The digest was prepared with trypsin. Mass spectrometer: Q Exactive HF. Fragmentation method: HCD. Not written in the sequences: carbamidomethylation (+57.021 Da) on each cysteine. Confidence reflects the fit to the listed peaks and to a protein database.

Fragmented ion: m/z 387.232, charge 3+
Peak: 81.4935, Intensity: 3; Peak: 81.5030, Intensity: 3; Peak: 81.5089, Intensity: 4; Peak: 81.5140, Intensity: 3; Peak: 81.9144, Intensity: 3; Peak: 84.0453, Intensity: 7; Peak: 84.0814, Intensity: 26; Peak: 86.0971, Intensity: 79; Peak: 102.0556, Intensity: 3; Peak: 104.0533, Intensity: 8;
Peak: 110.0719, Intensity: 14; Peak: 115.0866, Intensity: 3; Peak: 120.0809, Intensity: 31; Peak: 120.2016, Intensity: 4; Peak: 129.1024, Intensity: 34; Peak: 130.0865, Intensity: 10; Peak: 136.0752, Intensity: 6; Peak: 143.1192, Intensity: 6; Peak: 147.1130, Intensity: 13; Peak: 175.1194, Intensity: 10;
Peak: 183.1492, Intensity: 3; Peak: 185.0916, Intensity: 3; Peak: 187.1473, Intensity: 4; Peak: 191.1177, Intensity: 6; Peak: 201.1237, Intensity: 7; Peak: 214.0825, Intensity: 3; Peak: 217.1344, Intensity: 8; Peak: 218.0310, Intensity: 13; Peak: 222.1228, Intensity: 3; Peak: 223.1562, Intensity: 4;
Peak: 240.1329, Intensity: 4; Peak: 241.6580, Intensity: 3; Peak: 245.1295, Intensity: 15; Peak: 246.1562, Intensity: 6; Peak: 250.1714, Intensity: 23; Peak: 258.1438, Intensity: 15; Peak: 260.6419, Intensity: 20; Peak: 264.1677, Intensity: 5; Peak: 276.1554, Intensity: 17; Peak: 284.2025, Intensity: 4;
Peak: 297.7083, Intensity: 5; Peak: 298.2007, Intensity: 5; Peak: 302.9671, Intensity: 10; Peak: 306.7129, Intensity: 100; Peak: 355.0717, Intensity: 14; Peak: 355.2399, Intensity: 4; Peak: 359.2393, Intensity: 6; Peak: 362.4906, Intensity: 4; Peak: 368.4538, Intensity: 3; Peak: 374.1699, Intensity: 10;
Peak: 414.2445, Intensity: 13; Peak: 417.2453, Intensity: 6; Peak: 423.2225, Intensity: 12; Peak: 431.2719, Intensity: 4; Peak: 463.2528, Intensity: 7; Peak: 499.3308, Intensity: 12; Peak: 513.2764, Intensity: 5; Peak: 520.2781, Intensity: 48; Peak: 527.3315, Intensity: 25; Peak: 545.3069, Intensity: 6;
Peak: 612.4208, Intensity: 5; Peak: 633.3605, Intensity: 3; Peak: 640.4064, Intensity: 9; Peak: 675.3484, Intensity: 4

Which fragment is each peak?
147.1130 y_1 +K; 276.1554 y_2 +E; 423.2225 y_3 +F; 520.2781 y_4 +P; 260.6419 y_4++; 633.3605 y_5 +L; 414.2445 b_3 +RKE; 527.3315 b_4 +I; 264.1677 b_4++; 640.4064 b_5 +L; 129.1024 y_1-H2O; 130.0865 y_1-NH3; 258.1438 y_2-H2O; 612.4208 a_5; 374.1699 internal PFE; 84.0453 immonium E-H2O; 84.0814 immonium K-NH3; 86.0971 immonium L/I; 102.0556 immonium E; 120.0809 immonium F

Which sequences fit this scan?
RKEILPFEK [high]

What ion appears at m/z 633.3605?
The peak at m/z 633.3605 is the ion y_5, which here means the last 5 residues (LPFEK), charge 1+.

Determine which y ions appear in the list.
y1, y2, y3, y4 and y5.

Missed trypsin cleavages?
missed=2; after R1 and K2.

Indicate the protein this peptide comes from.
SAFB-like transcription modulator (SLTM, Q9NWH9), residues 601 to 609.